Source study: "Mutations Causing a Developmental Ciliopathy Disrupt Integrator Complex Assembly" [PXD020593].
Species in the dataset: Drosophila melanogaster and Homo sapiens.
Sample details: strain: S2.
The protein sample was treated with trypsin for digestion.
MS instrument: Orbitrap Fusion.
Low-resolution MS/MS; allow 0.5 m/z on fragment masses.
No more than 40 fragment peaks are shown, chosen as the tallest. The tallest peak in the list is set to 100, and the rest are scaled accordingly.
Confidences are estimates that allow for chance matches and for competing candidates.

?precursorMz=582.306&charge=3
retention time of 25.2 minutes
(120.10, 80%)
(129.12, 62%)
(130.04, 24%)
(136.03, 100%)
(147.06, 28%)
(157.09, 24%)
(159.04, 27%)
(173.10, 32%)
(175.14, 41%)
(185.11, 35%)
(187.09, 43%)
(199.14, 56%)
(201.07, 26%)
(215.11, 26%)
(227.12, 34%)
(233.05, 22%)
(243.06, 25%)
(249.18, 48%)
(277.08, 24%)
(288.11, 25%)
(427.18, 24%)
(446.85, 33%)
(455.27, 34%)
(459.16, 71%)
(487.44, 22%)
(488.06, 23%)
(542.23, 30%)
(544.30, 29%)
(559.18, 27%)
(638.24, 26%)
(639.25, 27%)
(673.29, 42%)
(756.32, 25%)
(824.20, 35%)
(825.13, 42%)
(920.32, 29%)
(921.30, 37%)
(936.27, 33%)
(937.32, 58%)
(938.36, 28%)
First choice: NPYLALVGPM[Oxidation]EQQLR
Certainty: 0.99
Chemical formula: C77H125N21O23S
Matched intensity: 26%
Source protein: Heat shock protein 23 (Hsp23, P02516)
Protein positions: 33-47
Neutral mass: 1743.896 Da
Residues the ladder does not order: N1-A5, L6-G8, P9-M10
Peaks accounted for: 175.14 y1 | 288.11 y2 | 544.30 y4 | 673.29 y5 | 459.16 y7 2+ | 559.18 b5 | 157.09 y1-H2O | 488.06 y8 2+ or b4 | 136.03 imm(Y)